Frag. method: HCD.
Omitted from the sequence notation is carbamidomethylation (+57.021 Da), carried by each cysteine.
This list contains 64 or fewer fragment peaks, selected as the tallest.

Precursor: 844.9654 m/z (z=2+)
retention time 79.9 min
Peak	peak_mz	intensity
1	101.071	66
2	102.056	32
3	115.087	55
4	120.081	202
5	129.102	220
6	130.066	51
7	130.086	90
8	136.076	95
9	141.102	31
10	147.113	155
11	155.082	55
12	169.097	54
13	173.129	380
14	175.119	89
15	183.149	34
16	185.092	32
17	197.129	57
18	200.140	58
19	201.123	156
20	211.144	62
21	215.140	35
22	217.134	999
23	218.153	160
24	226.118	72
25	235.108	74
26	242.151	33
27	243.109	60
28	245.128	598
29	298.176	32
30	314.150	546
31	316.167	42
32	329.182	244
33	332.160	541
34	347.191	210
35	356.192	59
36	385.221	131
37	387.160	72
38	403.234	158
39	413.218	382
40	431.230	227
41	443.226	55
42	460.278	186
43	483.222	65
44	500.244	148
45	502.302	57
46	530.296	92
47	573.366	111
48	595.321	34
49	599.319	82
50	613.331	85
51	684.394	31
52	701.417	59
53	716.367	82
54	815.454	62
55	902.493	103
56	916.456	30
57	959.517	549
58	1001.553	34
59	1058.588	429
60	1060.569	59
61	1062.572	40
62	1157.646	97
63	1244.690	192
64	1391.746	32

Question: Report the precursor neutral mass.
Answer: 1687.916 Da, i.e. (m/z − 1.00728) × 2.

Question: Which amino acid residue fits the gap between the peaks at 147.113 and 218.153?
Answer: The difference is 71.040, which corresponds to alanine (A), residue mass 71.037.

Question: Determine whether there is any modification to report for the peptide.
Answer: Nope.

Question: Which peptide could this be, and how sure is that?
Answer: SIPFSVVGSNQLIEAK (confidence 0.99)

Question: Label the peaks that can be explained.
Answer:
- Imm-Q, 101.071
- Imm-E, 102.056
- Imm-F, 120.081
- y1-H2O, 129.102
- y1-NH3, 130.086
- y1, 147.113
- a2, 173.129
- y2-H2O, 200.140
- b2, 201.123
- y2, 218.153
- b3, 298.176
- internal PFS-H2O, 314.150
- y3-H2O, 329.182
- internal PFS, 332.160
- y3, 347.191
- internal NQL, 356.192
- internal GSNQ, 387.160
- internal PFSV, 431.230
- internal SNQL, 443.226
- y4, 460.278
- internal PFSVV, 530.296
- y5, 573.366
- b6-H2O, 613.331
- y6-NH3, 684.394
- y6, 701.417
- y7, 815.454
- y8, 902.493
- y9, 959.517
- y10, 1058.588
- y11, 1157.646
- y12, 1244.690
- y13, 1391.746

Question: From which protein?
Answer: Septin-2 (SEPTIN2, Q15019), residues 234 to 249.